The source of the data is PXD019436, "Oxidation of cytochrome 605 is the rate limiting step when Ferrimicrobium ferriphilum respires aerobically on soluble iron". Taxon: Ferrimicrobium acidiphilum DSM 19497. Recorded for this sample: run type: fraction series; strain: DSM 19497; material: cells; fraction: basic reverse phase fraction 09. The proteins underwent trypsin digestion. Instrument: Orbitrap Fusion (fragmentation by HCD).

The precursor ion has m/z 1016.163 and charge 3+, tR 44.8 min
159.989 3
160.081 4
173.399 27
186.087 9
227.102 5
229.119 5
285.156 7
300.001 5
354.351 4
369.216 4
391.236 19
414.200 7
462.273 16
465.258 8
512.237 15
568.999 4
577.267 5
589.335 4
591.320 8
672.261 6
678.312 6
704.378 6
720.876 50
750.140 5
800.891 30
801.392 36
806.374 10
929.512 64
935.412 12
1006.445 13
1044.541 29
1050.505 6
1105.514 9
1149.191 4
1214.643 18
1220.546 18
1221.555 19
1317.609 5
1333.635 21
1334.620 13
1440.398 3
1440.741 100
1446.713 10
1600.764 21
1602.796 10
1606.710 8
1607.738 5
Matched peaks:
ion	m/z
b2	186.087
internal-PE	227.102
internal-VE	229.119
b3	285.156
y3	391.236
b4	414.200
y4	462.273
y8 2+	465.258
internal-PEGLD	512.237
b5	577.267
y5	591.320
b6	678.312
y13 2+	720.876
y14 2+	800.891
y14 2+ M+1	801.392
b8	806.374
y8	929.512
b9	935.412
b10	1006.445
y9	1044.541
b11	1105.514
y11	1214.643
b12	1220.546
b12 M+1	1221.555
b13	1333.635
y13	1440.741
b14	1446.713
y14	1600.764
Rank 1: ANVEYTGAEAVDLLC[+57.0215]PEGLDPQLEAPFK [0.99]
Formula: C135H208N32O46S
Backbone bonds with an ion: 19 of 27
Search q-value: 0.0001
Protein match: Tyrosine phenol-lyase (tpl, A0A0D8FQH8)
Protein positions: 130-157
Organism: Ferrimicrobium acidiphilum
Residues whose order the peaks leave open: A1-N2, G7-A8, P16-E17, G18-L19, P21-L23, P26-K28